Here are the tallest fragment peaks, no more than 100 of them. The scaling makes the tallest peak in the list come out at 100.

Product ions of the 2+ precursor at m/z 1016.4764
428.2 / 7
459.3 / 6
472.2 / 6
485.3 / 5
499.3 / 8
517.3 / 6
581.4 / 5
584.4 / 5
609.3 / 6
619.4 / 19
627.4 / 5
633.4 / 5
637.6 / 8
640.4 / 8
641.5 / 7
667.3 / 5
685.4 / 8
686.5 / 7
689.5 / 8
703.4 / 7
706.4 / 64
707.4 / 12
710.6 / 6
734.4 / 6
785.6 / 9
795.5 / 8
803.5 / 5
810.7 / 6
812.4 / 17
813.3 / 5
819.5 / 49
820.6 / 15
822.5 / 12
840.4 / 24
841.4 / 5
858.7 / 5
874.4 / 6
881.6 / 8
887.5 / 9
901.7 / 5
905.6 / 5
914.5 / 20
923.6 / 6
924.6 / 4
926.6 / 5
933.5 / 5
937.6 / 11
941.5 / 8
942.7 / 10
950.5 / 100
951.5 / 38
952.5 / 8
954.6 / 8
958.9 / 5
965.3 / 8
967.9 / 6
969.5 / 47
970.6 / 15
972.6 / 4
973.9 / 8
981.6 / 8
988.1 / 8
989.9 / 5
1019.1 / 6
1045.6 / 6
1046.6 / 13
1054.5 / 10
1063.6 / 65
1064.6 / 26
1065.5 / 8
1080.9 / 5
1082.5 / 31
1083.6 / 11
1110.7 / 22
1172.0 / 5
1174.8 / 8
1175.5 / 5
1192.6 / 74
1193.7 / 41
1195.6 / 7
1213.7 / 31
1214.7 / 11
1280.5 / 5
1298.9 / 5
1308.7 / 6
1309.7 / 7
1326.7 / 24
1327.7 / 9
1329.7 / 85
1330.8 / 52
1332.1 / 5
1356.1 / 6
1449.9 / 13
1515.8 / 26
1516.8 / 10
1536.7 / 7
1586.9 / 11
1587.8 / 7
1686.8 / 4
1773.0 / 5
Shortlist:
  SATGEAWHEIMLSC(+57.02)LGNR (99%)
Elemental formula: C85H134N26O28S2; Monoisotopic mass: 2030.9302 Da
Annotation: b5-H2O (428.2) | y4 (459.3) | b6-H2O (499.3) | b6 (517.3) | y5 (619.4) | b7-H2O (685.4) | b7 (703.4) | y6 (706.4) | y6 iso1 (707.4) | a8 (812.4) | y7 (819.5) | y7 iso1 (820.6) | b8-H2O (822.5) | b8 (840.4) | b8 iso1 (841.4) | y8-NH3 (933.5) | y16²⁺ (937.6) | y8 (950.5) | y8 iso1 (951.5) | b9 (969.5) | b9 iso1 (970.6) | y9-H2O (1045.6) | y9-NH3 (1046.6) | y9 (1063.6) | y9 iso1 (1064.6) | b10 (1082.5) | b10 iso1 (1083.6) | y10-NH3 (1175.5) | y10 (1192.6) | y10 iso1 (1193.7) | b11-H2O (1195.6) | b11 (1213.7) | b11 iso1 (1214.7) | b12-H2O (1308.7) | b12 (1326.7) | b12 iso1 (1327.7) | y11 (1329.7) | y11 iso1 (1330.8) | y12 (1515.8) | y12 iso1 (1516.8) | y13 (1586.9) | y13 iso1 (1587.8) | b15 (1686.8) | y15 (1773.0)

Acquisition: Species in the dataset: Mus musculus and Rattus norvegicus. Sample details: material: brain membrane fraction; treatment: affinity purification with anti-NRX1A; method: Orbitrap Elite, CID top10. Digested with trypsin. Fragment m/z values are accurate only to about 0.5.